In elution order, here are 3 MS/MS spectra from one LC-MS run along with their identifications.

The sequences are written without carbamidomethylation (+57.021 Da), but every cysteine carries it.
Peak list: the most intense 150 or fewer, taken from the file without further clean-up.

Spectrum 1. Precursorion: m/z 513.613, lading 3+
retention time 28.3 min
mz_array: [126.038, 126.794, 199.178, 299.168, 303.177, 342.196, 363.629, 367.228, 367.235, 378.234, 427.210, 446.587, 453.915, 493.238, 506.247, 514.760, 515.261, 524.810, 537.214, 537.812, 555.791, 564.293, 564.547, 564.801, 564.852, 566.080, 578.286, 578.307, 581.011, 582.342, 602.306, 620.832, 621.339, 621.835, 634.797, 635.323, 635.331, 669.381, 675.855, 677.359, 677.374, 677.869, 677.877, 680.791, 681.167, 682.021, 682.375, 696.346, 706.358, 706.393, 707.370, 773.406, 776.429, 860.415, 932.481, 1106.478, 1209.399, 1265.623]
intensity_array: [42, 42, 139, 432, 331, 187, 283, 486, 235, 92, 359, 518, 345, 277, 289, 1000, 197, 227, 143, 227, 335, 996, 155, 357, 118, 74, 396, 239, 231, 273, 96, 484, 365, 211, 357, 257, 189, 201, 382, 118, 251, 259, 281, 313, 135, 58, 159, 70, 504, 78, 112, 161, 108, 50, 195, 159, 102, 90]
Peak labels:
- 578.307: y6+
- 635.331: y7+ +G
- 706.358: y8+ +A
- 564.293: y12++
- 620.832: y13++ +I
- 677.374: y14++ +L
- 299.168: b3+ +ANL
- 506.247: y11-NH3++
- 621.339: y13++ 13C
- 621.835: y13++ 13C2
- 677.877: y14++ 13C
Top hit: ANLIVANHAGSSISGK
Estimated confidence: 0.90
Backbone bonds with an ion: 6 of 15
Stretches of unproven order: A1-N2, V5-H8, S11-K16

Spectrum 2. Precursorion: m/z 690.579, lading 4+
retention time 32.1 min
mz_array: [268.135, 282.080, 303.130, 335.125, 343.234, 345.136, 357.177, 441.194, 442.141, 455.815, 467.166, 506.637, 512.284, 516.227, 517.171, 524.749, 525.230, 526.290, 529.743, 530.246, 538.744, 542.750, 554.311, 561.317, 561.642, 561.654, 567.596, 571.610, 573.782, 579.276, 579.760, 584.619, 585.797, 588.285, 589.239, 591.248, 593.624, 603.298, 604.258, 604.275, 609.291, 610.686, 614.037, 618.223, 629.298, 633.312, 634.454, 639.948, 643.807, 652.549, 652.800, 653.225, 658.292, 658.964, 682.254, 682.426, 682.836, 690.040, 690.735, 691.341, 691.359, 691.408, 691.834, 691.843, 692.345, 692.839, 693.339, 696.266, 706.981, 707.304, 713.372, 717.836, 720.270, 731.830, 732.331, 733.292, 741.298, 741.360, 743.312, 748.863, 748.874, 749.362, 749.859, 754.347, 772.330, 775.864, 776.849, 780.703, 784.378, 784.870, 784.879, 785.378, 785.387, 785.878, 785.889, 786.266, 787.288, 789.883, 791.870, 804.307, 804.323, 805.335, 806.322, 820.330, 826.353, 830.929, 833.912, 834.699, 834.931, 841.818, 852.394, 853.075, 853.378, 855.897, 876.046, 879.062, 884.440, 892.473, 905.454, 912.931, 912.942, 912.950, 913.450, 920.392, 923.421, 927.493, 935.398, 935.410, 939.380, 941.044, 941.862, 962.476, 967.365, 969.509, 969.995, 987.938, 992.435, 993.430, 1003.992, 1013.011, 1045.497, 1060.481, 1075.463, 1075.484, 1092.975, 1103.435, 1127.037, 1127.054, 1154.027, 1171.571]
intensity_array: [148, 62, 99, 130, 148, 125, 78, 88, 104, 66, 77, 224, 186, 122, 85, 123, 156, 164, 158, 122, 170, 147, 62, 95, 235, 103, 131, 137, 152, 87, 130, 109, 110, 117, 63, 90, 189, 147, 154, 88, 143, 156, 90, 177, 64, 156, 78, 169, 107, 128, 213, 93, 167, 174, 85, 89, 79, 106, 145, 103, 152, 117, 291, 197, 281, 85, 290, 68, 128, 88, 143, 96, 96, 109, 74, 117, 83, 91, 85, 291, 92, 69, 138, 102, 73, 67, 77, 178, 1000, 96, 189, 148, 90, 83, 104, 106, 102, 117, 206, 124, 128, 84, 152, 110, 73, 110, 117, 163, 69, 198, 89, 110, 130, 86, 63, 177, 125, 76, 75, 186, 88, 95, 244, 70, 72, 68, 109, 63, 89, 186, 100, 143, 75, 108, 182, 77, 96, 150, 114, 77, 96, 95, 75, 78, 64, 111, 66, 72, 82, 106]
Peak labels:
- 554.311: y4+
- 927.493: y8+
- 585.797: y10++ +DQ
- 748.863: y13++ +NPD
- 784.378: y14++ +A
- 833.912: y15++ +V
- 884.440: y16++ +T
- 912.942: y17++ +G
- 1013.011: y19++ +SL
- 604.258: b6+
- 935.410: b9+ +MSL
- 992.435: b10+ +G
- 682.836: y12-H2O++
- 775.864: y14-NH3++
- 1003.992: y19-H2O++
- 1127.037: y21-H2O++
- 804.323: b8-H2O+
- 1075.484: b11-H2O+
- 749.362: y13++ 13C
- 784.879: y14++ 13C
- 785.378: y14++ 13C2
- 785.387: y14++ 13C2
- 785.878: y14++ 13C3
- 785.889: y14++ 13C3
Top hit: VSTNSDMSLGTVANPDDQTSGKHEIR
Estimated confidence: 0.90
Backbone bonds with an ion: 10 of 25
Stretches of unproven order: V1-D6, S8-L9, N14-D16, D17-Q18, T19-K22, H23-R26

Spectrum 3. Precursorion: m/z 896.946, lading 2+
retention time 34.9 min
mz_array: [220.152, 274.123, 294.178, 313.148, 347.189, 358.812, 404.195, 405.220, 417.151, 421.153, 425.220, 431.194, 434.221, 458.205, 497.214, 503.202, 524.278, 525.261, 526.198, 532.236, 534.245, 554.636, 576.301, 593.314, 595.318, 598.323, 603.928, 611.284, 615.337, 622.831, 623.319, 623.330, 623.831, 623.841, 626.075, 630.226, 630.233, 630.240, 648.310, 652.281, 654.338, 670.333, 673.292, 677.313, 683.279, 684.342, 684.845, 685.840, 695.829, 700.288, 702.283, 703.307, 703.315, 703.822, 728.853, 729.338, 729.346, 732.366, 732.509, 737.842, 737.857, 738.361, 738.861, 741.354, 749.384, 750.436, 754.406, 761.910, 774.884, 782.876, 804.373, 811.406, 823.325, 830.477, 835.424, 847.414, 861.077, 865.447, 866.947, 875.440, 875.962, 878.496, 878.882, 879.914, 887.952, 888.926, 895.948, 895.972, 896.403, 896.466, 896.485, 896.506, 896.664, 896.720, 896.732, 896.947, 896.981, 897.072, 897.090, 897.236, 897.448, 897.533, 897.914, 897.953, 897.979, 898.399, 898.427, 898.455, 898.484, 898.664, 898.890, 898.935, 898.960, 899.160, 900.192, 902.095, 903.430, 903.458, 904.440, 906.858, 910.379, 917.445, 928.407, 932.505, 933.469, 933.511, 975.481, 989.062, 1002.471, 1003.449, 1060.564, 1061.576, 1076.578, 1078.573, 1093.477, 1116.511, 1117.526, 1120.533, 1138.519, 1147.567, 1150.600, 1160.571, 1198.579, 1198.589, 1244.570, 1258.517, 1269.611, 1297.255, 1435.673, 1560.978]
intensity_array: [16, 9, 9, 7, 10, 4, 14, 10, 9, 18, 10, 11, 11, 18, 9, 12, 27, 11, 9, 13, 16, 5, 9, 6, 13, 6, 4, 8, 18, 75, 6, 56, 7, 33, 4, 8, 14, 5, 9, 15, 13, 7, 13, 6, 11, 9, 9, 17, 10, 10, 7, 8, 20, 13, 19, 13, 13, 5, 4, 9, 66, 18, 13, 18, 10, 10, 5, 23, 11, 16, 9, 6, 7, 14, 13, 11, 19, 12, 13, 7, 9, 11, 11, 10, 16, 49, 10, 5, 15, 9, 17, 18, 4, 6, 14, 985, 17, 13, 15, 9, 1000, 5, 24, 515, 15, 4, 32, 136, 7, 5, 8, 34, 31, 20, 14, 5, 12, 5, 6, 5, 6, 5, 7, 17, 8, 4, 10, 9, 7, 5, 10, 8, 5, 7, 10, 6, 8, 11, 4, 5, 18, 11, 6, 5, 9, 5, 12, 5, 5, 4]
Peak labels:
- 294.178: y2+ +FK
- 524.278: y4+ +TE
- 595.318: y5+ +A
- 1076.578: y9+
- 274.123: b2+ +CI
- 1002.471: b8+
- 1198.589: b10+ +PV
- 1269.611: b11+ +A
- 685.840: b12++ +T
- 405.220: y3-H2O+
- 903.430: y8-NH3+
- 700.288: b6-NH3+
- 741.354: b13-H2O++
- 887.952: precursor-H2O++
- 896.947: precursor++
- 904.440: y8-NH3+ 13C
Top hit: CITNVEREPVATEFK
Estimated confidence: 0.90
Backbone bonds with an ion: 7 of 14
Stretches of unproven order: C1-I2, T3-E6, R7-E8, P9-V10, F14-K15

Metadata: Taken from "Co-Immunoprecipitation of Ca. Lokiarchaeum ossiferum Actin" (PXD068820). Organism(s): Candidatus Lokiarchaeum ossiferum. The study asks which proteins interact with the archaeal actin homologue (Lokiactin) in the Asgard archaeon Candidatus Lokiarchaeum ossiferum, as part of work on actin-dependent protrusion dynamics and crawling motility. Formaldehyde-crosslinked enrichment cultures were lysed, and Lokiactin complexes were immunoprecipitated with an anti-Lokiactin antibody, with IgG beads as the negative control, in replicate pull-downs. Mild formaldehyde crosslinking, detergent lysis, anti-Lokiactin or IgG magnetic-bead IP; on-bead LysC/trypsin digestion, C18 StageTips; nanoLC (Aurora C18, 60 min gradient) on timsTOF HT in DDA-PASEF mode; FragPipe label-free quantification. Conditions of this sample: material: formaldehyde-crosslinked cell lysate; treatment: anti-Lokiactin antibody pull-down; extract: immunoprecipitation, on-bead digest. Enzyme used for proteolysis: trypsin. Spectra were acquired on timsTOF HT.